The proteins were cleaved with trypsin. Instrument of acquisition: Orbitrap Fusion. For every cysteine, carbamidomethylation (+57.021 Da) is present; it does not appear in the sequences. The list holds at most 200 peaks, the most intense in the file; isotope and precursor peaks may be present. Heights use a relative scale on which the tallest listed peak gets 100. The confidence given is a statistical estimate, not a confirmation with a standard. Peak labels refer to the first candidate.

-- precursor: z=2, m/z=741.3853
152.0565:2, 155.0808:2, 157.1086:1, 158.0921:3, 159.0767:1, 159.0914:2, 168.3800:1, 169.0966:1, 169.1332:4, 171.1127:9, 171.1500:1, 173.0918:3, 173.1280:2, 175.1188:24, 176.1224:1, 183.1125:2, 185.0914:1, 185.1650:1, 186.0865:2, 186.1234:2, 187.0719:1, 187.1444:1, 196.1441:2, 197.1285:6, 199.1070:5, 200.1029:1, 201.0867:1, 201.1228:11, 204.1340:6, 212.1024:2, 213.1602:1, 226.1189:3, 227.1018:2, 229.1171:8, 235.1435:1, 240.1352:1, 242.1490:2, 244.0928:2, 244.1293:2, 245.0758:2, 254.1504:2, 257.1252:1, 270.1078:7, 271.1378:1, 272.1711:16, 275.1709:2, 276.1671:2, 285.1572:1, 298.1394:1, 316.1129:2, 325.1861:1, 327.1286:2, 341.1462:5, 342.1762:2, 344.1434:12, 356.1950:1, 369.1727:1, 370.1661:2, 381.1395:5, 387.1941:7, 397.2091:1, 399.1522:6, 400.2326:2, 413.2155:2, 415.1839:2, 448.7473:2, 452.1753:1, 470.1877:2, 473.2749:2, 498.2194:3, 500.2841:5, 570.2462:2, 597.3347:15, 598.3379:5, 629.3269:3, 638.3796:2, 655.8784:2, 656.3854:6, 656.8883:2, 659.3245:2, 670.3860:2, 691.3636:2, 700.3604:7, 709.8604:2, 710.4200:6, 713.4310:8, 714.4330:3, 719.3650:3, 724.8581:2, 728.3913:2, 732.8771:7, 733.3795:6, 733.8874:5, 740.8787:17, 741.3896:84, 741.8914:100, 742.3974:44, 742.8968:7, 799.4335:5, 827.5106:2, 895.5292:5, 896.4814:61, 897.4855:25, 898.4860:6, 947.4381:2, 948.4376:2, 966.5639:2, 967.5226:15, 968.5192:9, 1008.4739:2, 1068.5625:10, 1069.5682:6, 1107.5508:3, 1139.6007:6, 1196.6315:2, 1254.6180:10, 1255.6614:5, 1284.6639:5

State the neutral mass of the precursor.
Evaluating 2 × (m/z − 1.00728) gives 1480.756 Da.

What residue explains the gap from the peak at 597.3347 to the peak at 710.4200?
With a residue mass of 113.0841, leucine or isoleucine (L/I) matches the gap of 113.0853.

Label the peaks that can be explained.
mz,ion
157.1086,y1-H2O
158.0921,y1-NH3
171.1127,a2
175.1188,y1
176.1224,y1+i
199.1070,b2
244.0928,int. DAG
370.1661,y3-NH3
387.1941,y3
500.2841,y4
597.3347,y5
598.3379,y5+i
710.4200,y6
732.8771,p-NH3(2+)
733.3795,p-NH3(2+)+i
733.8874,p-NH3(2+)+2i
895.5292,y8
966.5639,y9
1196.6315,y11

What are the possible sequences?
TPSDDAGKLPLPDR - 99%
Likely co-fragmented peptide: VEDATAPVAEVEPR, charge 2, m/z 741.87; its peaks: b2 229.1171, y2 272.1711, b3 344.1434, b4 415.1839, y5 629.3269, y6 700.3604, y7 799.4335, y8 896.4814, y9 967.5226, y10 1068.5625, y11 1139.6007